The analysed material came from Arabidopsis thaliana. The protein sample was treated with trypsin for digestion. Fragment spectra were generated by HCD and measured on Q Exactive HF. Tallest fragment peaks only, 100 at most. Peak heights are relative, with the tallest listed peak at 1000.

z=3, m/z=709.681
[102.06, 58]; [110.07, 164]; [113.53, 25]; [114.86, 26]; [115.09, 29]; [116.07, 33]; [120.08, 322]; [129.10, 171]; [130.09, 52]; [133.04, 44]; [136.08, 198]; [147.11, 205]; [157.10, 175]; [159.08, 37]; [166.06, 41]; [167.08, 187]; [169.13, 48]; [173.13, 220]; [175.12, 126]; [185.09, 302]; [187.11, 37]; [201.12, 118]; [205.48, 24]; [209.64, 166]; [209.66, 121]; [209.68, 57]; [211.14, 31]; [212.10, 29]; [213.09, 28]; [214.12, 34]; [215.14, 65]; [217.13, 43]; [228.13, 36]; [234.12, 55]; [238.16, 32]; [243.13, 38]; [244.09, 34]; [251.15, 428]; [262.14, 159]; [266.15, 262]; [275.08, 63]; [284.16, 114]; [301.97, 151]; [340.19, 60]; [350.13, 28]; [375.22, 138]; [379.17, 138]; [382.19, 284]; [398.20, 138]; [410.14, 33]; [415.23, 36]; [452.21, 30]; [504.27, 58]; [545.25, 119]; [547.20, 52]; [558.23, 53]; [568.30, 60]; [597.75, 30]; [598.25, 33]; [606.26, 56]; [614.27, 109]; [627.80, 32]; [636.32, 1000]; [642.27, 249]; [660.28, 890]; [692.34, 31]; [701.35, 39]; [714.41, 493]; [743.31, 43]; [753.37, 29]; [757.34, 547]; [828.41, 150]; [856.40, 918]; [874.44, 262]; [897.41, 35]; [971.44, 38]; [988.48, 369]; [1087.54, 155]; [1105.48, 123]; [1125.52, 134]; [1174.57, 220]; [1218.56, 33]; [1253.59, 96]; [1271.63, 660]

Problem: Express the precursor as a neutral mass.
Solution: From (m/z − 1.00728) × 3 we get 2126.021 Da.

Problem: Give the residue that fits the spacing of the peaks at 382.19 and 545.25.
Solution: gap=163.06; residue=tyrosine (Y); residue mass=163.06

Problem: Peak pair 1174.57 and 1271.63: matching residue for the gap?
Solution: Peak-to-peak difference 97.06; matches proline (P), residue mass 97.05.

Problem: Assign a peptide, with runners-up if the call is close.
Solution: LHMYDPVPSVNC(+57.02)PLELDK
ID confidence: firm

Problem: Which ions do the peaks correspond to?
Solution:
ion	m/z
immonium E	102.06
immonium H	110.07
y1-H2O	129.10
y1-NH3	130.09
immonium C(cam)	133.04
immonium Y	136.08
y1	147.11
int(PS-CO)	157.10
int(PS-H2O)	167.08
int(PS)	185.09
int(SV)	187.11
int(PL)	211.14
int(DP)	213.09
int(VN)	214.12
int(LE-CO)	215.14
int(LE)	243.13
b2	251.15
y2	262.14
int(VPS-H2O)	266.15
int(NC(+57.02))	275.08
int(VPS)	284.16
int(PLE)	340.19
y3	375.22
b6 2+	379.17
b3	382.19
int(PSVN)	398.20
int(MYD)	410.14
y4	504.27
b4	545.25
int(HMYD)	547.20
int(PSVNC(+57.02))	558.23
int(PLELD)	568.30
y11-NH3 2+	627.80
y11 2+	636.32
b5-H2O	642.27
b5	660.28
y6	714.41
b6	757.34
a7	828.41
b7	856.40
y7	874.44
y8-NH3	971.44
y8	988.48
y9	1087.54
y10	1174.57
b11	1253.59
y11	1271.63

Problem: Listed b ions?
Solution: b2, b3, b4, b5, b6, b7 and b11.